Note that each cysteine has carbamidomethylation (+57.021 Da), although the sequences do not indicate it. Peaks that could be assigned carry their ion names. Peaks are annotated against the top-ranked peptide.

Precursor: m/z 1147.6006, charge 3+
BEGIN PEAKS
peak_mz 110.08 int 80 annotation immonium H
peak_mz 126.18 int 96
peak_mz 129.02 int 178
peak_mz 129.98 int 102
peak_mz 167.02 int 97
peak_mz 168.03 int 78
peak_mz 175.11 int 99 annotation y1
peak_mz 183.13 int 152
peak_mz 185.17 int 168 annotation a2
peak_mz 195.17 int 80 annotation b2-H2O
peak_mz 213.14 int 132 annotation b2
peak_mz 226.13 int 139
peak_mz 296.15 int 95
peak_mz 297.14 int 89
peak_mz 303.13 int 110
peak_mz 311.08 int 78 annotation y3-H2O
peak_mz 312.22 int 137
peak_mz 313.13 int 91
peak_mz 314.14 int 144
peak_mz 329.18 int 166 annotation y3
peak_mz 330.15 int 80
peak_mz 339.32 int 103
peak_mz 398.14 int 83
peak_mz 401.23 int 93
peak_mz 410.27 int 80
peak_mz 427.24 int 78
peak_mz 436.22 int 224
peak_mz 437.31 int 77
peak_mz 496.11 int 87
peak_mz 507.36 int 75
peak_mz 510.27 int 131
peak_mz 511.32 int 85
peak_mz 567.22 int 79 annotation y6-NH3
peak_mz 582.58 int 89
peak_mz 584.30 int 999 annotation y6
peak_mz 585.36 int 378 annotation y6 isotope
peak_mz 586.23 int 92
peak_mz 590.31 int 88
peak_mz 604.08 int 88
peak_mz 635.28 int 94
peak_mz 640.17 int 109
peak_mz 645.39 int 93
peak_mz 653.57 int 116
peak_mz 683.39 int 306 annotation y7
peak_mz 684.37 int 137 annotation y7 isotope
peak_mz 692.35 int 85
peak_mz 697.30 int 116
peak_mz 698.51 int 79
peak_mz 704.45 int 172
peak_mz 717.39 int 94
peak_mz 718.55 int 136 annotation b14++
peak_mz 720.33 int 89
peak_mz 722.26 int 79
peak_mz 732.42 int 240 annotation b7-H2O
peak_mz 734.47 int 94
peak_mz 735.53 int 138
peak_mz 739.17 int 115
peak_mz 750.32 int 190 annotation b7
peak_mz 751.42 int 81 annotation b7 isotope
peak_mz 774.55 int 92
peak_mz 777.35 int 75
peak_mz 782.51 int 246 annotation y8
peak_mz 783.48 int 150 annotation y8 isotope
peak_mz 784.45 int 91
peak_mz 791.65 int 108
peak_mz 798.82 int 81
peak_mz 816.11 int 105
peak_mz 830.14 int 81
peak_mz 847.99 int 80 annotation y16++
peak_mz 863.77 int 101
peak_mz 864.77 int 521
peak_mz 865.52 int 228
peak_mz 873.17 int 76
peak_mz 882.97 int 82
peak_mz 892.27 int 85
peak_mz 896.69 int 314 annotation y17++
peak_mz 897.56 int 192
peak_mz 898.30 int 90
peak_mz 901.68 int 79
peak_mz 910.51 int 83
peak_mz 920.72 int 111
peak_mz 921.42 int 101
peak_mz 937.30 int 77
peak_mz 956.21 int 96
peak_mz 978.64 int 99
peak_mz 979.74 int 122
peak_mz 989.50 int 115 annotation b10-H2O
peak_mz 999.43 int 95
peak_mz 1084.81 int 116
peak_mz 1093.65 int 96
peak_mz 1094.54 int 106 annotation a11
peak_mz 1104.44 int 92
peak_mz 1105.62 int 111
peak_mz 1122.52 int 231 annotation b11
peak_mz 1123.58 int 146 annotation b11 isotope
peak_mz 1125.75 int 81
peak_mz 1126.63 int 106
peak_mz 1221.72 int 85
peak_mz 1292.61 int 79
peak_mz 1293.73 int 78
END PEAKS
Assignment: VLSANKHGLSDPSEITPPIQAQDM(ox)IVVPSAPGR
Est. probability: 0.90
Lower-ranked matches: none found
Modified residues: oxidation on M24
Calculated mass: 3439.7770 Da
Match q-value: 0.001
Protein match: Myomesin 2 (Myom2, Q14BI5)
Organism: Mus musculus
Precursor neutral mass: 3439.780 Da

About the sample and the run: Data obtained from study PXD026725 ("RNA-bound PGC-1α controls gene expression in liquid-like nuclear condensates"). The analysed material came from Mus musculus. Protein digestion was performed with trypsin. Fragment masses are of low resolution, good to about 0.5 m/z.